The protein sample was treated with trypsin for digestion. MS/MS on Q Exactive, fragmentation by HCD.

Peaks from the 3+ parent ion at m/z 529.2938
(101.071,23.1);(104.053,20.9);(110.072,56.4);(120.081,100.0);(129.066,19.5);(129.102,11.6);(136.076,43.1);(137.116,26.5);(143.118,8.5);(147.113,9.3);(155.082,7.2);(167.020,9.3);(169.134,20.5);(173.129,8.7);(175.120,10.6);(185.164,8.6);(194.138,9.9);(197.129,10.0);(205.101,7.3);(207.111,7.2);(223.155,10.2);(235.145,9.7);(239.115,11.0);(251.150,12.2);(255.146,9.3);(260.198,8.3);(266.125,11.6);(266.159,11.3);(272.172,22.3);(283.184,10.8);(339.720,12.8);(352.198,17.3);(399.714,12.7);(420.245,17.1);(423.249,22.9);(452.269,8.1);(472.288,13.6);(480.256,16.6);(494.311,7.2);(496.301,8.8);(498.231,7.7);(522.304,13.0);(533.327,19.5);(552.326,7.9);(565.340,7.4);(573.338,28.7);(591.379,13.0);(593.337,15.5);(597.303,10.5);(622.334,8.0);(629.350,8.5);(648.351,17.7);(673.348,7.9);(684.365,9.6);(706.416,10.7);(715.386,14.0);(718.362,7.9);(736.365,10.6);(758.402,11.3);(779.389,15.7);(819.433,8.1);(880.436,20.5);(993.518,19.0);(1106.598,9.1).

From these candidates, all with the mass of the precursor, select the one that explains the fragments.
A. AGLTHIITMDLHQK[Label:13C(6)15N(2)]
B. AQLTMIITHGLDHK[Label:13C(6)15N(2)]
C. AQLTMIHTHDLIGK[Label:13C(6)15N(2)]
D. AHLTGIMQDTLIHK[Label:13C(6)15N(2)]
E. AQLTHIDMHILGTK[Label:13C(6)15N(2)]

A. Match counts for b and y ions: 13 for A, 0 for B, 0 for C, 4 for D and 0 for E.

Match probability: 0.90
Could also be: AGLTHLITMDLHQK[Label:13C(6)15N(2)], 0.05
Explained peaks under the best match: 110.072 = Imm-H; 137.116 = y(1)-H2O; 101.071 = a(2); 104.053 = Imm-M; 880.436 = y(7); 129.066 = b(2); 533.327 = y(4); 993.518 = y(8); 648.351 = y(5); 352.198 = int(LTH); 420.245 = y(3); 480.256 = b(5); 779.389 = y(6); 593.337 = b(6); 266.159 = y(2)-NH3; 283.184 = y(2); 706.416 = b(7); 1106.598 = y(9); 622.334 = y(10)^2; 565.340 = a(6)